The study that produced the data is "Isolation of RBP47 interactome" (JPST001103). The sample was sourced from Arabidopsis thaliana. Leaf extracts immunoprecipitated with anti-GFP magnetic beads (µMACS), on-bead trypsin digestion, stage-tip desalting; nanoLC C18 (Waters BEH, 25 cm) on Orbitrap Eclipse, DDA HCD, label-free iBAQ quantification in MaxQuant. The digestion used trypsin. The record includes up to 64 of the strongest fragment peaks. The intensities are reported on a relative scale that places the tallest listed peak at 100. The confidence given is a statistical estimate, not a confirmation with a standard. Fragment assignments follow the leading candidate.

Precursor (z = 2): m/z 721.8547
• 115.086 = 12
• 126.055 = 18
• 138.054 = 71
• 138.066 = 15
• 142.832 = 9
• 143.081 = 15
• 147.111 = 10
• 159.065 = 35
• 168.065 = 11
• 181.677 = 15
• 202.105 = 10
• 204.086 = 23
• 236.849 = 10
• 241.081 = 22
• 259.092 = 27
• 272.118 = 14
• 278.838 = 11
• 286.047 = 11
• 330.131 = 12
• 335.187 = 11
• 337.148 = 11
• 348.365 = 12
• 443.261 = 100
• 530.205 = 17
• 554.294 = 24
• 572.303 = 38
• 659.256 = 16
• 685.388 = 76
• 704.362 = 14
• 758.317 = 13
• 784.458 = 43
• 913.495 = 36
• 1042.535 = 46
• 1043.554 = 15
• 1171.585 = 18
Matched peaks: 115.086: a2+; 143.081: b2+; 147.111: y1+; 241.081: int(EE-H2O); 259.092: int(EE); 330.131: int(AEE); 443.261: y4+; 530.205: b5+; 554.294: y5-H2O+; 572.303: y5+; 659.256: b6+; 685.388: y6+; 758.317: b7+; 784.458: y7+; 913.495: y8+; 1042.535: y9+; 1171.585: y10+
Leading candidate: AAEEEEVIEPQAK
Conf.: 0.99
PTMs: none; Formula: C61H99N15O25; Calculated monoisotopic mass: 1441.6937 Da; Error: +0.8 ppm; Matched intensity: 62%; Bond coverage: 9 of 12; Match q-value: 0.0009; Neutral mass: 1441.695 Da